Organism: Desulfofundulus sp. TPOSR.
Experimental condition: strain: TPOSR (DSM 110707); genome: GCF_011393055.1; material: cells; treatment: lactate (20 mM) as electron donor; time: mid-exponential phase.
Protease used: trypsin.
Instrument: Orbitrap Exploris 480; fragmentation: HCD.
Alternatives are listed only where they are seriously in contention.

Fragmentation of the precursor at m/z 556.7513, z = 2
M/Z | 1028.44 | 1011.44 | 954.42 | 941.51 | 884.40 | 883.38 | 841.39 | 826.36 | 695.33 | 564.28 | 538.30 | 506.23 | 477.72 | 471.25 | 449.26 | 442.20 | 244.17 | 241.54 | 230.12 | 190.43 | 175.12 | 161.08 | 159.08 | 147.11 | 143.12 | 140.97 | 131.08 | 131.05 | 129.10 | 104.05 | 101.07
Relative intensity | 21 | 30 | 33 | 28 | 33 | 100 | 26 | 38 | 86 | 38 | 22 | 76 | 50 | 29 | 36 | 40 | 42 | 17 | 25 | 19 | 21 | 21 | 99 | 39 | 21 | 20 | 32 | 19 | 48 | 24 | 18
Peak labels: [(147.11, "y1 +K"), (449.26, "y3 +C(+71.04)K"), (564.28, "y4 +D"), (695.33, "y5 +M"), (826.36, "y6 +M"), (883.38, "y7 +G"), (442.20, "y7^2+"), (954.42, "y8 +A"), (477.72, "y8^2+"), (1011.44, "y9 +G"), (506.23, "y9^2+"), (159.08, "b2 +TG"), (230.12, "b3 +A"), (129.10, "y1-H2O"), (131.08, "a2"), (104.05, "imm(M)")]
Leading candidate: TGAGMMDC(+71.04)KK (0.99)
Modifications: propionamide on C8
Chemical formula: C43H77N13O15S3
Calculated monoisotopic mass: 1111.4824 Da
Precursor mass error: +5.1 ppm
Measured neutral mass: 1111.488 Da
Residues the ladder does not order: C8-K9